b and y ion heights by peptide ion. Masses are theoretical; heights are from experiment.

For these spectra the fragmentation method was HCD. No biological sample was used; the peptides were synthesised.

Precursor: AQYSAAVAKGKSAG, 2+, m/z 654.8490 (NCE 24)
147.076 : 1 <y2>
200.103 : 100 <b2>
234.108 : 12 <y3>
362.203 : 3 <y4>
363.166 : 33 <b3>
419.225 : 25 <y5>
430.253 : 2 <y10^2>
450.198 : 13 <b4>
473.769 : 9 <y11^2>
521.235 : 11 <b5>
538.298 : 18 <b11^2>
547.320 : 20 <y6>
555.301 : 84 <y12^2>
581.814 : 36 <b12^2>
592.273 : 18 <b6>
617.333 : 36 <b13^2>
618.357 : 53 <y7>
619.330 : 16 <y13^2>
691.341 : 20 <b7>
717.425 : 34 <y8>
762.378 : 10 <b8>
788.462 : 47 <y9>
859.500 : 28 <y10>
890.473 : 4 <b9>
946.532 : 47 <y11>
1075.589 : 13 <b11>
1109.595 : 65 <y12>

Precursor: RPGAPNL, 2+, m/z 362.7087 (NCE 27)
132.102 : 15 <y1>
191.614 : 1 <b4^2>
240.140 : 7 <b5^2>
246.145 : 2 <y2>
254.161 : 8 <b2>
297.161 : 1 <b6^2>
311.183 : 4 <b3>
343.198 : 6 <y3>
382.220 : 100 <b4>
479.272 : 1 <b5>
568.309 : 1 <y6>
593.315 : 51 <b6>

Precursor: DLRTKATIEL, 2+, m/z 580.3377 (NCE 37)
132.102 : 72 <y1>
229.118 : 20 <b2>
343.203 : 12 <b6^2>
385.219 : 60 <b3>
393.727 : 27 <b7^2>
450.269 : 14 <b8^2>
614.362 : 58 <b5>
685.399 : 60 <b6>
786.447 : 100 <b7>
899.531 : 46 <b8>
1028.573 : 20 <b9>